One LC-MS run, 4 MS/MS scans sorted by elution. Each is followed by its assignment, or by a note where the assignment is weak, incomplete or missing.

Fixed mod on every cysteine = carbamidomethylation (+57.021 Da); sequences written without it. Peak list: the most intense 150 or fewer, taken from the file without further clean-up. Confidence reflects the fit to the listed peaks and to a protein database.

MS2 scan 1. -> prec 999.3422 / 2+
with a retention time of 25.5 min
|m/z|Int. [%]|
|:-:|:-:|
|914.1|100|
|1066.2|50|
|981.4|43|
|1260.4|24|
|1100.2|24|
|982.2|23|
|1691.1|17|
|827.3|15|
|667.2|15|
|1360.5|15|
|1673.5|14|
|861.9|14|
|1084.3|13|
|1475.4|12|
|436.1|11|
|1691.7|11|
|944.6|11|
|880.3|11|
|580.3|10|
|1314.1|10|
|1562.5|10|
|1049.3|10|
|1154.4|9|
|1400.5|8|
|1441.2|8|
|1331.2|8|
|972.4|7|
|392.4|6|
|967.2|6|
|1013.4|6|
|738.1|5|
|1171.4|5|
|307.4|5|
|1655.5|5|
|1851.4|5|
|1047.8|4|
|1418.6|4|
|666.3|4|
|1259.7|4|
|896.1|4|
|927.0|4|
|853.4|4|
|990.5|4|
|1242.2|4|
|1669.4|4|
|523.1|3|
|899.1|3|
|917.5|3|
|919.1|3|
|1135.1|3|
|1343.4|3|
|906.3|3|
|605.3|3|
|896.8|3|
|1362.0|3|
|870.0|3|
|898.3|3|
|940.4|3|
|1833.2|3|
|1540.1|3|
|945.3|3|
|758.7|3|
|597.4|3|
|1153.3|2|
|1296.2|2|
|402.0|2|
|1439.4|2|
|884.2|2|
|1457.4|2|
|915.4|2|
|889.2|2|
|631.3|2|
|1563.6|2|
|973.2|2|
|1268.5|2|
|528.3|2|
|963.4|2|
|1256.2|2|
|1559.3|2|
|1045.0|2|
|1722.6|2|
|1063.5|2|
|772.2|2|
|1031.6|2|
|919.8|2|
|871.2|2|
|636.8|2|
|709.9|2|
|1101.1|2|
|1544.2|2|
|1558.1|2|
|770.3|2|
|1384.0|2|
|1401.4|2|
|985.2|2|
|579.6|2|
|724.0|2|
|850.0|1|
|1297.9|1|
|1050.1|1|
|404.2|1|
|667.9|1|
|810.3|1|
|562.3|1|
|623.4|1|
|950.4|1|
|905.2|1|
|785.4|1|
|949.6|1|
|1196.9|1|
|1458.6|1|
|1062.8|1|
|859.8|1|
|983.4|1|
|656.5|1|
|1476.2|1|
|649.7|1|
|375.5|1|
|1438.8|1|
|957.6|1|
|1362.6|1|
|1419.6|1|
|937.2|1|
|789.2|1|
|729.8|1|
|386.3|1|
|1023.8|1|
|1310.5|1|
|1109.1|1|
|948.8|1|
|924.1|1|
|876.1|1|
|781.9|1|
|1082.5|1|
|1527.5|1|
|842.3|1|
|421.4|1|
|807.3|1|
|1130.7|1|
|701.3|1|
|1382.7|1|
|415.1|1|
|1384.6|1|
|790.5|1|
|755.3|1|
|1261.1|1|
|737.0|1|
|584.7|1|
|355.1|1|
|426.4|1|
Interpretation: CDCSNTCSVSCSGTN[Deamidated]CK
Conf.: 98%
Monoisotopic mass: 1996.6689 Da
Precursor mass error: +0.5 ppm
Protein: Spider silk-constituting element SpiCE-NMa2A1 (SpiCE-NMa2A1, A0A8X6UPN3)
Protein's organism: Nephila pilipes
Peak annotations: 914.1 [y8] | 1066.2 [b9-H2O] | 1260.4 [y11] | 1100.2 [y10] | 827.3 [y7] | 667.2 [y6] | 1673.5 [b15-H2O] | 861.9 [y15²⁺] | 1084.3 [b9] | 1475.4 [b13 or y13] | 436.1 [b3] | 1691.7 [b15] | 880.3 [b7-H2O] | 580.3 [y5] | 1562.5 [y14] | 1154.4 [b10-NH3] | 1400.5 [b12-H2O] | 1331.2 [b11] | 967.2 [b8-H2O] | 1013.4 [y9] | 738.1 [b6] | 1171.4 [b10] | 1851.4 [b16] | 990.5 [precursor-H2O²⁺] | 1343.4 [y12-H2O] | 898.3 [b7] | 1153.3 [b10-H2O] | 1563.6 [y14 isotope] | 1101.1 [y10 isotope]

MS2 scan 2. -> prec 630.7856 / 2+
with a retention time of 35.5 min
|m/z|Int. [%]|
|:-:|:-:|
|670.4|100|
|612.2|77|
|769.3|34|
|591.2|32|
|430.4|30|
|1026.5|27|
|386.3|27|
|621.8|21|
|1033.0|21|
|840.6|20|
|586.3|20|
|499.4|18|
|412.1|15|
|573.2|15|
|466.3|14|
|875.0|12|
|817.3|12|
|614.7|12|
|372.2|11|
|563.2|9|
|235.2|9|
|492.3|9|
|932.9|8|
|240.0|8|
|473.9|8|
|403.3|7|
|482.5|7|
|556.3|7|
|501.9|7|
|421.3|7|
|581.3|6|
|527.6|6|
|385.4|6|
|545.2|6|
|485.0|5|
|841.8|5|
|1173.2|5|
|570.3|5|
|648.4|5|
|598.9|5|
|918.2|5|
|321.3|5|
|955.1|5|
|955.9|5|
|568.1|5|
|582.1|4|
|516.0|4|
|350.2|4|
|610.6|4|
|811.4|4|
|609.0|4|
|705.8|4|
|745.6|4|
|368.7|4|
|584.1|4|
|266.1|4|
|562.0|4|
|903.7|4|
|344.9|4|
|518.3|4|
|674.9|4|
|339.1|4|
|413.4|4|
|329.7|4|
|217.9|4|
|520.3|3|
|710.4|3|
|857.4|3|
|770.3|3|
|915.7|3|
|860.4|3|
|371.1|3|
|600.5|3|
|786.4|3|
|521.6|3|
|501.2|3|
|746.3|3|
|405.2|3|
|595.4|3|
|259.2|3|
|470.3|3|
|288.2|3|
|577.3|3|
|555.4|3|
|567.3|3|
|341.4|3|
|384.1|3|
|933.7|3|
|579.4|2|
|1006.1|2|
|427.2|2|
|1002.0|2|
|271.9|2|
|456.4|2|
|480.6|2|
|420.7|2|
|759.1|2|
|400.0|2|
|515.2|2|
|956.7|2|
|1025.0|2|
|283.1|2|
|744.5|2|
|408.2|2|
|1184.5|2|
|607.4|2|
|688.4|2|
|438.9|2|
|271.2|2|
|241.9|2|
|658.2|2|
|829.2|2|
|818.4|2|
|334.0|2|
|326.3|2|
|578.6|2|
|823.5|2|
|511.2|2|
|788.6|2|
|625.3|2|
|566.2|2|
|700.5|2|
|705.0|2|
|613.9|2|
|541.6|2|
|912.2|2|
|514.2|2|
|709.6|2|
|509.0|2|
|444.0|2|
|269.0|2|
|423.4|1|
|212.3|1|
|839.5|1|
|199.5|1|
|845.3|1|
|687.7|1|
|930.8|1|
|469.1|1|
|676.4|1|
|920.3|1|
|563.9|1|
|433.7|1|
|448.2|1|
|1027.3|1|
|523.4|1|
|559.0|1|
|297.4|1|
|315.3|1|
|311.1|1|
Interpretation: SM[Oxidation]ADAVGGGLGGN[Ammonia-loss]R
Conf.: 70%
Peak annotations: 670.4 [y8] | 769.3 [y9] | 591.2 [b6] | 1026.5 [y12] | 386.3 [y4] | 621.8 [precursor-H2O²⁺] | 840.6 [y10] | 499.4 [y5] | 235.2 [b2] | 492.3 [b5] | 403.3 [b4-H2O] | 421.3 [b4] | 648.4 [b7] | 770.3 [y9 isotope] | 288.2 [b3-H2O]

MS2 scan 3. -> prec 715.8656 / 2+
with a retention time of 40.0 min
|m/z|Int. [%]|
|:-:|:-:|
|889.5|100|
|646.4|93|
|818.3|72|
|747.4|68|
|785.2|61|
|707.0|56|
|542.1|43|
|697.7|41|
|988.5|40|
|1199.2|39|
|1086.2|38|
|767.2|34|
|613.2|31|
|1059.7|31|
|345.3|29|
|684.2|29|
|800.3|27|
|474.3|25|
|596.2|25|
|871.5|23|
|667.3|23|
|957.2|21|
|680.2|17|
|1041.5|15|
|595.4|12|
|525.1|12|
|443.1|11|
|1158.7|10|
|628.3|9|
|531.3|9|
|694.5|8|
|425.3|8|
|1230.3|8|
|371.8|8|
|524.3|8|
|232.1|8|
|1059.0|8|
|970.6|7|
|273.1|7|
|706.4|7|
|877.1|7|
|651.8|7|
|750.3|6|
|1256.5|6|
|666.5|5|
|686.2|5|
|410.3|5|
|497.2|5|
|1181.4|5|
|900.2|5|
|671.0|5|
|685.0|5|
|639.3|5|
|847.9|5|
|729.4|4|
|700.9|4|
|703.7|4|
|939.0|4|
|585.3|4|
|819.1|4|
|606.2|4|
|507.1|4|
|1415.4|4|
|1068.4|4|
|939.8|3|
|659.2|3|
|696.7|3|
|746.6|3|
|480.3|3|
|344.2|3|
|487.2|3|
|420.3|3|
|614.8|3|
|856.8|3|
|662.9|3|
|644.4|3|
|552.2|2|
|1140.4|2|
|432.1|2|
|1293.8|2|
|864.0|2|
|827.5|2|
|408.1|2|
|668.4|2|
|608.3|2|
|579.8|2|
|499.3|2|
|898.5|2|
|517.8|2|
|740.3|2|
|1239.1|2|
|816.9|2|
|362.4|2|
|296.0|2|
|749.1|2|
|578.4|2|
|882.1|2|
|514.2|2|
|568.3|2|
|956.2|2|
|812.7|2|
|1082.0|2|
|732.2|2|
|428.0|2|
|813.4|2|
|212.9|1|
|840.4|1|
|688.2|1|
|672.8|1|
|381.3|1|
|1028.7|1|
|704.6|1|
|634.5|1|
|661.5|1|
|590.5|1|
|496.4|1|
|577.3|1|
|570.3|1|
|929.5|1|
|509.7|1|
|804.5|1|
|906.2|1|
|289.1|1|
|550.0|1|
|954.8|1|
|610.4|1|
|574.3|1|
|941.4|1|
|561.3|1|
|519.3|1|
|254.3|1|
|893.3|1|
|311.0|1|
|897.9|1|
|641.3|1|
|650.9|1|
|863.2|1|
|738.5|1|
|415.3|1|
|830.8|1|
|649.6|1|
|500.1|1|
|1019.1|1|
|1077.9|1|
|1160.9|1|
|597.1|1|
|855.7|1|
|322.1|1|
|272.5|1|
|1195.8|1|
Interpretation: NSAVAVAATN[Deamidated]GELGR
Conf.: 99%
Monoisotopic mass: 1429.7161 Da
Precursor mass error: +0.4 ppm
Protein: Major ampullate spidroin 1D variant 1 (MaSp1D1, A0A8X6QZ34)
Protein's organism: Nephila pilipes
Peak annotations: 889.5 [y9] | 646.4 [y6] | 818.3 [y8] | 747.4 [y7] | 785.2 [b9] | 707.0 [precursor-H2O²⁺] | 542.1 [b6] | 988.5 [y10] | 1086.2 [b12] | 613.2 [b7] | 1059.7 [y11] | 345.3 [y3] | 684.2 [b8] | 800.3 [y8-H2O] | 474.3 [y4] | 596.2 [b7-NH3] | 871.5 [y9-H2O] | 667.3 [b8-NH3] | 957.2 [b11] | 1041.5 [y11-H2O] | 595.4 [b7-H2O] | 525.1 [b6-NH3] | 443.1 [b5] | 1158.7 [y12] | 628.3 [y6-H2O] | 531.3 [y5] | 425.3 [b5-H2O] | 524.3 [b6-H2O] | 232.1 [y2] | 273.1 [b3] | 1256.5 [b14] | 1181.4 [b13-H2O] | 900.2 [b10] | 685.0 [b8 isotope] | 729.4 [y7-H2O] | 1068.4 [b12-H2O] | 344.2 [a4] | 668.4 [b8-NH3 isotope] | 579.8 [y12²⁺] | 597.1 [b7-NH3 isotope]

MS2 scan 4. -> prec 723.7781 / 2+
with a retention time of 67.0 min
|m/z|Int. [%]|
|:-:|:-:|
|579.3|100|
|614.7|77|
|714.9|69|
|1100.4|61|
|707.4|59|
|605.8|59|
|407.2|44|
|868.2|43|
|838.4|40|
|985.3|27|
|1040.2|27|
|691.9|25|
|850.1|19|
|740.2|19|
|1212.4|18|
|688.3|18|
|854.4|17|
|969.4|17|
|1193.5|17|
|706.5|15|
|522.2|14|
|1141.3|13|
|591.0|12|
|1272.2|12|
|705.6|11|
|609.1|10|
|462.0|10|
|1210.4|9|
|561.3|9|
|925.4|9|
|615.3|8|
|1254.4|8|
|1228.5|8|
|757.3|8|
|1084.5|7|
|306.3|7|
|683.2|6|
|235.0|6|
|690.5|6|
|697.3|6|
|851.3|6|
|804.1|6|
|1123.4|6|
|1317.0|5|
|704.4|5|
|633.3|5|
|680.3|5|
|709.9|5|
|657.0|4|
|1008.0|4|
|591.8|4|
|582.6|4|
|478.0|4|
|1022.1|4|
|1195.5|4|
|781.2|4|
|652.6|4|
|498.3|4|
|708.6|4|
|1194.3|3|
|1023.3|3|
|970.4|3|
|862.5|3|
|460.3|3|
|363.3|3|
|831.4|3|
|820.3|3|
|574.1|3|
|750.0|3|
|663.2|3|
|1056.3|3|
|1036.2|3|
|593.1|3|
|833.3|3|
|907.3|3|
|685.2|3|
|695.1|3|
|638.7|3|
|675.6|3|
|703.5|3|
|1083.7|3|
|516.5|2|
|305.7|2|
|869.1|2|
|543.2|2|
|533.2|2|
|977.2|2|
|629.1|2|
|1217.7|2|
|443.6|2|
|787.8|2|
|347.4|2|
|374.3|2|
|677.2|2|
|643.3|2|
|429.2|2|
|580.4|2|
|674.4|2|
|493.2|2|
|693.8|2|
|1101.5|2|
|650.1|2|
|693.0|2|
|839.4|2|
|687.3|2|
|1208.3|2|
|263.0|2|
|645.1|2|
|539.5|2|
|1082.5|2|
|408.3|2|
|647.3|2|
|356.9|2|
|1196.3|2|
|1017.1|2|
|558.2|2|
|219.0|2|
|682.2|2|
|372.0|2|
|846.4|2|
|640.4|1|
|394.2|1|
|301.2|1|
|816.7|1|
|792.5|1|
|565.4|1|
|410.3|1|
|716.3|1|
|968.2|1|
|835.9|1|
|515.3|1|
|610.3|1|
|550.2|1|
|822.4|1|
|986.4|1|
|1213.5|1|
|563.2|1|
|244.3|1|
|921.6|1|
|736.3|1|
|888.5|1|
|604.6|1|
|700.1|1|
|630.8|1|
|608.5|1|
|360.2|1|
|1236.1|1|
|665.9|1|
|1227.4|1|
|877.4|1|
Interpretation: SMQDM[Oxidation]MQGDTMR
Conf.: 90%
Other contenders: SM[Oxidation]QDMMQGDTMR, 10%
Monoisotopic mass: 1445.5407 Da
Precursor mass error: +0.6 ppm
Protein: Major ampullate spidroin 3C variant 1 (MaSp3C1, A0A8X6USJ2)
Protein's organism: Nephila pilipes
Peak annotations, taking the likeliest candidate: 579.3 [y5] | 614.7 [y10²⁺] | 714.9 [precursor-H2O²⁺] | 1100.4 [y9] | 707.4 [y6] | 605.8 [y10-H2O²⁺] | 407.2 [y3] | 868.2 [b7] | 838.4 [y7] | 985.3 [y8] | 1040.2 [b9] | 850.1 [b7-H2O] | 740.2 [b6] | 522.2 [y4] | 1141.3 [b10] | 591.0 [b5-H2O] | 1272.2 [b11] | 609.1 [b5] | 462.0 [b4] | 1210.4 [y10-H2O] | 561.3 [y5-H2O] | 925.4 [b8] | 1254.4 [b11-H2O] | 1228.5 [y10] | 306.3 [y2] | 1123.4 [b10-H2O] | 591.8 [b5-H2O isotope] | 708.6 [y6 isotope] | 1023.3 [b9-NH3] | 820.3 [y7-H2O] | 907.3 [b8-H2O] | 869.1 [b7 isotope] | 580.4 [y5 isotope] | 1101.5 [y9 isotope] | 839.4 [y7 isotope] | 408.3 [y3 isotope] | 986.4 [y8 isotope]

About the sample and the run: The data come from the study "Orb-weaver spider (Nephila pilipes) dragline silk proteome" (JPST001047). The sample was obtained from Nephila pilipes. Dragline silk proteins analysed by LC-MS/MS on an LTQ Orbitrap. The sample: material: dragline silk. The digestion used trypsin. Note that the instrument was LTQ Orbitrap. MS2 resolution: low (0.5 m/z tolerance).